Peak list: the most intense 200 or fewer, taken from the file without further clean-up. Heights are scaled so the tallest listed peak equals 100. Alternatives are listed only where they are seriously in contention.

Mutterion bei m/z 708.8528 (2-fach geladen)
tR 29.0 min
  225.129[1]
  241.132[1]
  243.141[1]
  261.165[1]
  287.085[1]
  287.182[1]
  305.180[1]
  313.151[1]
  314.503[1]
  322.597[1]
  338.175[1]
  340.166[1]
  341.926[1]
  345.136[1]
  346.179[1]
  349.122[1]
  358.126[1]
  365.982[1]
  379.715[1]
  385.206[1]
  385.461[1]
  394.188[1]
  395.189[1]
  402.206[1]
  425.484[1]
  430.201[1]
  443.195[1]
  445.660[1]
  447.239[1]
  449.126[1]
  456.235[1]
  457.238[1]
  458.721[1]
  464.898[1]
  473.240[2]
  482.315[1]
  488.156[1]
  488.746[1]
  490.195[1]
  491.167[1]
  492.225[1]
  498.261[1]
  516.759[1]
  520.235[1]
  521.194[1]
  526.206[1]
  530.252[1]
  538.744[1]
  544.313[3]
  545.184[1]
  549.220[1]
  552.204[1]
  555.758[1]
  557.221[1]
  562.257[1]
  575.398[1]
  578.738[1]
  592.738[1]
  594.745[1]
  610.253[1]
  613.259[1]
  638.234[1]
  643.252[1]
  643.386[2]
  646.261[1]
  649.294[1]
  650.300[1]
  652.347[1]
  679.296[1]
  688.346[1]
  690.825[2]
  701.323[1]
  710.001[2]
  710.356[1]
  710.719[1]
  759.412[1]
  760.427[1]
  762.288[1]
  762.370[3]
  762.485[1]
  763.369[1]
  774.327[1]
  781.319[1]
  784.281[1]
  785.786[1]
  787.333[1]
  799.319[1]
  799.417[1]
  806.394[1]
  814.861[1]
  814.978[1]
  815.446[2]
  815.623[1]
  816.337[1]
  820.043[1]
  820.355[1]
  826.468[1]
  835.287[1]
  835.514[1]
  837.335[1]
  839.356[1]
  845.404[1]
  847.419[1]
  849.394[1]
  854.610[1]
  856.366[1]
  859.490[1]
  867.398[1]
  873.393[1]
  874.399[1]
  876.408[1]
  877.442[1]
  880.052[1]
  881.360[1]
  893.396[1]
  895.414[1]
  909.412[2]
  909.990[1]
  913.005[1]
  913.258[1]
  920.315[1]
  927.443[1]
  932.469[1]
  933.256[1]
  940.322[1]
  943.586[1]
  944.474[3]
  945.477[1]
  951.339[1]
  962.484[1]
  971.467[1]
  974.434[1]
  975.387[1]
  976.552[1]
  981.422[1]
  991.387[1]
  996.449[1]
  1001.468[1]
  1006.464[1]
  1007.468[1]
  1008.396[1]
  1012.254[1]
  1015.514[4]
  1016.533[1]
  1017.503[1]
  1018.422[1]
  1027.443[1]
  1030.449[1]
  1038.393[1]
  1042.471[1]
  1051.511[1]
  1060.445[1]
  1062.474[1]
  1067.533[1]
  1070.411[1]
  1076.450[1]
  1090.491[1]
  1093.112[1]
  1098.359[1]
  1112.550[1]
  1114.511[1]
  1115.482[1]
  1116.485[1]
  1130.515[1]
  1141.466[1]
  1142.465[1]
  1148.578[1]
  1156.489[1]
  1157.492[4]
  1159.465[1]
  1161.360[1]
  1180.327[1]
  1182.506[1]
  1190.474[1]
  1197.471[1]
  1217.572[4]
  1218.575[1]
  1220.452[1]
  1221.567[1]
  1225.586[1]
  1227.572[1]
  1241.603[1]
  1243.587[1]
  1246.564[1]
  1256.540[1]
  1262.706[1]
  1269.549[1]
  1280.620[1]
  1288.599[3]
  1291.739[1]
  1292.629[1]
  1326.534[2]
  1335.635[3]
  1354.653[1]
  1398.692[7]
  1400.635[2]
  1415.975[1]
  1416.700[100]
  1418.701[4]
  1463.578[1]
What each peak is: y5 544.31, y6 643.39, y7++ 379.72, y8 815.45, y9 944.47, y10 1015.51, y12 1217.57, y13 1288.60, b5 473.24, b8 774.33, b9 873.39, y9-NH3 927.44, y11-H2O 1112.55, b9-NH3 856.37, b13-NH3 1225.59, precursor 1416.70, y9 iso1 945.48, y12 iso1 1218.58
Plausible peptides:
- KASDAEGDVAALNR (prob. 0.90)
PTMs: none
Bonds covered: 8 of 13
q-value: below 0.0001
Order not shown by the fragments: S3-D4, A10-R14

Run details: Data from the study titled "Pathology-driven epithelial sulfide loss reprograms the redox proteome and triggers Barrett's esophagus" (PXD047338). Species: Homo sapiens. Sample conditions: material: esophageal biopsy. Protease used: trypsin. The data come from timsTOF Pro 2.